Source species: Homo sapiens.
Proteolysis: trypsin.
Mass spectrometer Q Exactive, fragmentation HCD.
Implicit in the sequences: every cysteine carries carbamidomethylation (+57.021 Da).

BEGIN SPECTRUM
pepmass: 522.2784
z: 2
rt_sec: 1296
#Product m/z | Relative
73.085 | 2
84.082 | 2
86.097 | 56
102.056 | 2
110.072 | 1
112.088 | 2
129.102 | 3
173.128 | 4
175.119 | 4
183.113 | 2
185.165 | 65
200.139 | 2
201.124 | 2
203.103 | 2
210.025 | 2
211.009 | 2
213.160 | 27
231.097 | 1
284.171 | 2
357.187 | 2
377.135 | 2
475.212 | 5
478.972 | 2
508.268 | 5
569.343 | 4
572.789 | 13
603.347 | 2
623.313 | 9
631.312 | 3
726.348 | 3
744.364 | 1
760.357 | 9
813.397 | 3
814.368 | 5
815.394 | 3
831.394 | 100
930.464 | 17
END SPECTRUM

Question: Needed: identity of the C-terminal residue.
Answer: Residue: serine (S).

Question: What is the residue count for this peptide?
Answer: 10 amino acid residues.

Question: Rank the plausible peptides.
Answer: IVAERPGTNS [confident]

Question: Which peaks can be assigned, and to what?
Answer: y5 475.212, y6 631.312, y7 760.357, y8 831.394, y9 930.464, b2 213.160, b5 569.343, y8-17 814.368, a2 185.165, int(AER) 357.187, immonium L/I 86.097, immonium E 102.056, immonium R-17 112.088

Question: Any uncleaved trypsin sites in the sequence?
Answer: Count: 0.

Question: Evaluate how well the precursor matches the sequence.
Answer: Against the calculated m/z of 522.2776, the error is +1.5 ppm.

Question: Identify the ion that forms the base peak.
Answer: The peak at m/z 831.394 is the ion y8, which here means the last 8 residues (AERPGTNS), charge 1+.

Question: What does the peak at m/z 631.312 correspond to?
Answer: What appears at m/z 631.312 is y6, namely the last 6 residues (RPGTNS), charge 1+.